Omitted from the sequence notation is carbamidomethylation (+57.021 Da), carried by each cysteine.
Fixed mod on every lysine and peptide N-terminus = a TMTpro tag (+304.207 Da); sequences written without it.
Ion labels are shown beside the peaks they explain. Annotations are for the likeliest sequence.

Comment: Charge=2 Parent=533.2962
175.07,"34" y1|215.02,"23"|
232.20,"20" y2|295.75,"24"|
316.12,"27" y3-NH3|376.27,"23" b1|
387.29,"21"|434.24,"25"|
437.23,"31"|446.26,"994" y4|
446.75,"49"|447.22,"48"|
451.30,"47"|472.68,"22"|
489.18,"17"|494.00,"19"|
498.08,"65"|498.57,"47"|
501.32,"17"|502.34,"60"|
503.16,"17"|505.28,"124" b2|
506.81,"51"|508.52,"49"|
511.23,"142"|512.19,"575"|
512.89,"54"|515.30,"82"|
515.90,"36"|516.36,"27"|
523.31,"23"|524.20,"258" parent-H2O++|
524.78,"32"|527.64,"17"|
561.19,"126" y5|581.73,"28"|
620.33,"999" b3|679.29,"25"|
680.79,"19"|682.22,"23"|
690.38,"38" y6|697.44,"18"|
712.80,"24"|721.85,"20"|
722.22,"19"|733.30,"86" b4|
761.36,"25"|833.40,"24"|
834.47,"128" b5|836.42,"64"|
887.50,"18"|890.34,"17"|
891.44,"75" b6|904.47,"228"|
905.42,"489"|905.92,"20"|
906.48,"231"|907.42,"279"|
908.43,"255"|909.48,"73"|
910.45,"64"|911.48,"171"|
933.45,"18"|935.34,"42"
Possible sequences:
1) AEDLTGR | 0.99
Mods: only the fixed ones | Chemical formula: C38[13C]7H77N11[15N]2O16 | Theoretical neutral mass: 1064.5787 Da | Intensity explained: 43% | Backbone bonds with an ion: 6 of 6 | Source protein: Putative ABC transporter, periplasmic iron-siderophore binding protein (KY5_7488c, A0A291QLW3) | Protein positions: 189-195 | Taxon: Streptomyces formicae | Measured neutral mass: 1064.578 Da | Residues whose order the peaks leave open: none

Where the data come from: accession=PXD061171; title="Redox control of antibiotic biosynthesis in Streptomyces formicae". Sample from Streptomyces formicae. The sample: material: whole-cell biomass; medium: SFM agar; time: 5 days growth. Proteolysis: trypsin. The instrument in this experiment was Orbitrap Eclipse; ions were fragmented by CID. Expect fragment mass errors of up to 0.5 m/z.